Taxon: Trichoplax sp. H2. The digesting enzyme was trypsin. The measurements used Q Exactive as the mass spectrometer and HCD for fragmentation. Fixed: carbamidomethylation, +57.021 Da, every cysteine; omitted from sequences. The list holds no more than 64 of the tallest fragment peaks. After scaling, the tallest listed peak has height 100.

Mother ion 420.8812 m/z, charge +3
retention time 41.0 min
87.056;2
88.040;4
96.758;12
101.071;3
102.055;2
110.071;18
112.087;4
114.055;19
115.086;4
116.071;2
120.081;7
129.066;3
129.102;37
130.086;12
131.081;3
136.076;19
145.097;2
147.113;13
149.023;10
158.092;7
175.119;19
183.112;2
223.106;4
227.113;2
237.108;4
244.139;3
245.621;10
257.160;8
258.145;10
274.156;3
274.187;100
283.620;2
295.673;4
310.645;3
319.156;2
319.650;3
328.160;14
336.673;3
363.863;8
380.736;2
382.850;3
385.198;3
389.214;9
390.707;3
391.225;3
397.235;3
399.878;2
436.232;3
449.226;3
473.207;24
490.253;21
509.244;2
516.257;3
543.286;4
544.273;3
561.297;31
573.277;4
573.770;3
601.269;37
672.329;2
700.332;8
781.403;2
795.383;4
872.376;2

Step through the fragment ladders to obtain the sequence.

Precursor at m/z 420.8812 and 3+, hence neutral mass 1259.622 Da.

y ions in order from the C-terminus, measured from water plus a proton (19.018):
y1 175.119: +156.101 = R
y2 274.187: +99.068 = V
y3 389.214: +115.027 = D
y4 490.253: +101.039 = T
y5 561.297: +71.044 = A
Subtracting the last y ion from MH+: 699.33 = a stretch that the mass alone does not identify

b series from the N-terminal end, starting value H+ (1.007):
b2 244.139: +243.132 = a mass that would fit D + K, or R + S
b4 473.207: +229.068 = a mass that would fit D + N
b5 601.269: +128.062 = Q
b6 700.332: +99.063 = V

The steps fix <gap 243.132><gap 229.068>QVATDVR, where a mass stands for residues that they leave open.

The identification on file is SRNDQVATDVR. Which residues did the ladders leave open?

Gap 243.132 -> SR (243.133)
Gap 229.068 -> ND (229.070)
Peptide mass: 1259.622 Da (calculated).

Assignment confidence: 99%
Explained peaks: 175.119 (y1) | 274.187 (y2) | 389.214 (y3) | 490.253 (y4) | 561.297 (y5) | 509.244 (y9 2+) | 244.139 (b2) | 473.207 (b4) | 237.108 (b4 2+) | 601.269 (b5) | 700.332 (b6) | 158.092 (y1-NH3) | 257.160 (y2-NH3) | 543.286 (y5-H2O) | 544.273 (y5-NH3) | 227.113 (b2-NH3) | 87.056 (N immonium) | 88.040 (D immonium) | 101.071 (Q immonium) | 112.087 (R-NH3 immonium)